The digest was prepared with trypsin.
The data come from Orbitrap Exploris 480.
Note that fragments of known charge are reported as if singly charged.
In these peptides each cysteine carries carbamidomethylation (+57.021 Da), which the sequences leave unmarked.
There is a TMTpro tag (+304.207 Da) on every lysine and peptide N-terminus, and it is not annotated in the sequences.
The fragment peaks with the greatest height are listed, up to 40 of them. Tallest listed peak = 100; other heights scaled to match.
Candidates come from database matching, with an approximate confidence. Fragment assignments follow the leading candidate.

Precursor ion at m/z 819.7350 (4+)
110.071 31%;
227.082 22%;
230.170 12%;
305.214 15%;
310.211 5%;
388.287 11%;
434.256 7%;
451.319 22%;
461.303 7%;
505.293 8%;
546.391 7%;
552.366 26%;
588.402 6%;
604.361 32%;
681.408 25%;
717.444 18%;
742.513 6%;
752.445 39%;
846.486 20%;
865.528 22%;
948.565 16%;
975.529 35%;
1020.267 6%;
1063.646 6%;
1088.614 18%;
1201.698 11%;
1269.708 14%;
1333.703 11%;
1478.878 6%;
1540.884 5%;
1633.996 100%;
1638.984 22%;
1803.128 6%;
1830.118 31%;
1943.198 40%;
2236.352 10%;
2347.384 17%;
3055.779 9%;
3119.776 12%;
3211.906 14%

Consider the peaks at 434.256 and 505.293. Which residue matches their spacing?
The distance between the peaks is 71.037, which fits the residue mass of alanine (A), 71.037.

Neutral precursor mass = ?
Evaluating 4 × (m/z − 1.00728) gives 3274.911 Da.

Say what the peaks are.
- y1+, 451.319
- y2+, 552.366
- y3+, 681.408
- y4+, 752.445
- y5+, 865.528
- y9+, 1333.703
- b1+, 434.256
- b2+, 505.293
- b3+, 604.361
- b4+, 717.444
- b5+, 846.486
- b6+, 975.529
- b7+, 1088.614
- b8+, 1201.698
- b9+, 1633.996
- b11+, 1830.118
- b12+, 1943.198
- y6-CH4SO+, 948.565
- y9-CH4SO+, 1269.708
- b16-CH4SO+, 2347.384
- internal PVL, 310.211
- internal IK, 546.391
- internal IKPV, 742.513
- immonium H, 110.071
- tag ion, 305.214

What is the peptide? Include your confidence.
EAVIEEIIKPVLPSHM(ox)LAETK 99%